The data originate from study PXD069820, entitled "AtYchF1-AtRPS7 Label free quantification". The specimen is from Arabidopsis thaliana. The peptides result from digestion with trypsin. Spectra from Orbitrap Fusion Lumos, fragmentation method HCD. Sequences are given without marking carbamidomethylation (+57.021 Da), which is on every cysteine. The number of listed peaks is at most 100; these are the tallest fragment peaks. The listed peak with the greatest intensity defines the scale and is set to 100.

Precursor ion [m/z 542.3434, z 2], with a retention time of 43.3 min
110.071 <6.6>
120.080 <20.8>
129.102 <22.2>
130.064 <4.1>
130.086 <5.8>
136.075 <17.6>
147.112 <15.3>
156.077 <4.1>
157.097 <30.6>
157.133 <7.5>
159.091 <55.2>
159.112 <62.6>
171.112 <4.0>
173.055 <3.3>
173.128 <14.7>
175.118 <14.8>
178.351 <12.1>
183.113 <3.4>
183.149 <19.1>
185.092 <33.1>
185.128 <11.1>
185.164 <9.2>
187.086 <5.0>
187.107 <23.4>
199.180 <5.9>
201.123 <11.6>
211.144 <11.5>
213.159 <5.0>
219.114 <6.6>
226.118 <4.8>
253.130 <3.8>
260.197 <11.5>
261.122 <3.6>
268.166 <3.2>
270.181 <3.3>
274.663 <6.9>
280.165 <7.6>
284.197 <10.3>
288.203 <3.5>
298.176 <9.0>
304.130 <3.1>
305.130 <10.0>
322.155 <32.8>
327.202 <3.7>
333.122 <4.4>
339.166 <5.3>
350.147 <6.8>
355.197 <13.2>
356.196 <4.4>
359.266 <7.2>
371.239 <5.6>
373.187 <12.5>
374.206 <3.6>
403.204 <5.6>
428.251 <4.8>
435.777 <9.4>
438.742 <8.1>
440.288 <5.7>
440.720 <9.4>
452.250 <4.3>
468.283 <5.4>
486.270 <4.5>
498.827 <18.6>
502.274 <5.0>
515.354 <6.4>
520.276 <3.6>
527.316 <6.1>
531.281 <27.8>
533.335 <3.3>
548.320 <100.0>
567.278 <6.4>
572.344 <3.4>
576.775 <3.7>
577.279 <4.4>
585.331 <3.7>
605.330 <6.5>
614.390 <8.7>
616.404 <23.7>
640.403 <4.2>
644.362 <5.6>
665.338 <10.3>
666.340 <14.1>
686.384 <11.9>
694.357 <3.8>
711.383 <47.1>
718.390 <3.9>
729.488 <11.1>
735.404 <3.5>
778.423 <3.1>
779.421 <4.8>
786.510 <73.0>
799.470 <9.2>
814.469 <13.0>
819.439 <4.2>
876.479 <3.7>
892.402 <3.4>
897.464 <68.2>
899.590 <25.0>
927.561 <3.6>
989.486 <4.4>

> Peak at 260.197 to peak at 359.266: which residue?
A residue mass of 99.068, that of valine (V), matches the observed gap of 99.069.

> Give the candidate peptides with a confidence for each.
SPIGITGVVLK - 99%

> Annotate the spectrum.
mz,ion
786.510,y8
185.092,b2
157.097,a2
899.590,y9
616.404,y6
129.102,y1-H2O
498.827,y10++
147.112,y1
355.197,b4
260.197,y2
729.488,y7
284.197,IGI internal
298.176,b3
280.165,b3-H2O
359.266,y3
515.354,y5
130.086,y1-NH3
440.288,a5
468.283,b5
327.202,a4
533.335,parent-H2O++
270.181,a3
268.166,PIG internal
Another precursor seems to contribute: SVWYPYIR, 2+, precursor 542.29. Ions: y1 175.118, b2 187.107, y2 288.203, b3 373.187, y4 548.320, y5 711.383, y6 897.464